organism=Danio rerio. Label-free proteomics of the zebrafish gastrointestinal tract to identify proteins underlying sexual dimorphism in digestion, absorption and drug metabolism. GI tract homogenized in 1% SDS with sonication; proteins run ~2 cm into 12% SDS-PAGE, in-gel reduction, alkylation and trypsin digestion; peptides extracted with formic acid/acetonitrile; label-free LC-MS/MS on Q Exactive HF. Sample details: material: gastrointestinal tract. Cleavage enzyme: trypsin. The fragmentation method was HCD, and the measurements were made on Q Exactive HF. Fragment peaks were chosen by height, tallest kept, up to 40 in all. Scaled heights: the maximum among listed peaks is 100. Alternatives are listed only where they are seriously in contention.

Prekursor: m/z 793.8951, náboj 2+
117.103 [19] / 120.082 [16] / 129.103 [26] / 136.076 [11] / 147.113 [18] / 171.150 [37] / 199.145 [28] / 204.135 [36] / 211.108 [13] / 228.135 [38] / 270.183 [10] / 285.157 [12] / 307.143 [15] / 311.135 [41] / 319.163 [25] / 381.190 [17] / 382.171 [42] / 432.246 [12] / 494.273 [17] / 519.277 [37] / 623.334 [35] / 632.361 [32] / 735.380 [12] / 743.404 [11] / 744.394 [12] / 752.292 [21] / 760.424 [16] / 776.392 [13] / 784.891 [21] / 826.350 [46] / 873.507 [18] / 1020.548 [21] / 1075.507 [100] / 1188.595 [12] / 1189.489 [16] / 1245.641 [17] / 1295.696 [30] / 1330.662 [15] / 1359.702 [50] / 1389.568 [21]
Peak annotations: 147.113 y1 +K; 307.143 y2 +C[+57.0215]; 752.292 y6; 1075.507 y9 +PLL; 1188.595 y10 +L; 1330.662 y12 +AA; 129.103 y1-H2O; 311.135 b3-NH3; 381.190 b4-H2O; 382.171 b4-NH3; 494.273 b5-H2O; 784.891 prec-H2O++
Possible sequences:
- QQAALPLLTNDDC[+57.0215]K - 90%
Molecular formula: C66H111N19O24S
Calculated mass: 1585.7770 Da
Intensity explained: 35%
Bond coverage: 6 of 13
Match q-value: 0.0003
Taxon: Danio rerio
Neutral mass: 1585.776 Da